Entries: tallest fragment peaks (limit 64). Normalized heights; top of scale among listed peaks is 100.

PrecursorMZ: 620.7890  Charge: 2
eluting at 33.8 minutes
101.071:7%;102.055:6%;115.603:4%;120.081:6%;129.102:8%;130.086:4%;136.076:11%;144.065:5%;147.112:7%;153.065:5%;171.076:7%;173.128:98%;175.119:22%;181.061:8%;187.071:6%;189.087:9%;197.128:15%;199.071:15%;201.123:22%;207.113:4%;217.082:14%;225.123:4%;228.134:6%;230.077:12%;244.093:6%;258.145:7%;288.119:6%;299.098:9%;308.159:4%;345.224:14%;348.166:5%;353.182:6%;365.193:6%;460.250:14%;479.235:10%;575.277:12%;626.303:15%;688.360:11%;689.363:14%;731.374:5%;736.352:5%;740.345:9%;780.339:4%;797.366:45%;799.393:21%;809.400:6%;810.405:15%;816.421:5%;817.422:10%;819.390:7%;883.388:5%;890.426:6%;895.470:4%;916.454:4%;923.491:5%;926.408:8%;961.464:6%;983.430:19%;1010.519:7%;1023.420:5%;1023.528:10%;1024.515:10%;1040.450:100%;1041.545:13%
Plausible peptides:
1. SLGGEGNFNW[Trp->Kynurenin]R, 0.90
Molecular formula: C53H77N17O18; Precursor error: +0.2 ppm; Bonds covered: 9 of 10; Protein: Dysferlin (DYSF, O75923); Location: 1860-1870; Stretches of unproven order: S1-L2
Peak assignments: 102.055 is imm E | 120.081 is imm F | 173.128 is a2 | 175.119 is y1 | 187.071 is internal GE | 201.123 is b2 | 228.134 is internal LGG | 244.093 is internal GGE | 258.145 is b3 | 348.166 is y2-NH3 | 365.193 is y2 | 479.235 is y3 | 626.303 is y4 | 740.345 is y5 | 780.339 is y6-NH3 | 797.366 is y6 | 926.408 is y7 | 983.430 is y8 | 1023.420 is y9-NH3 | 1040.450 is y9

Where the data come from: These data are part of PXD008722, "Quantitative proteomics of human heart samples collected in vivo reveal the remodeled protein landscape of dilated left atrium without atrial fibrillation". The biological material was derived from Homo sapiens. Experimental condition: material: right atrium biopsy; clinical group: mitral valve regurgitation; fraction: 1. Protein digestion was performed with trypsin. MS instrument: Q Exactive | fragmentation: HCD.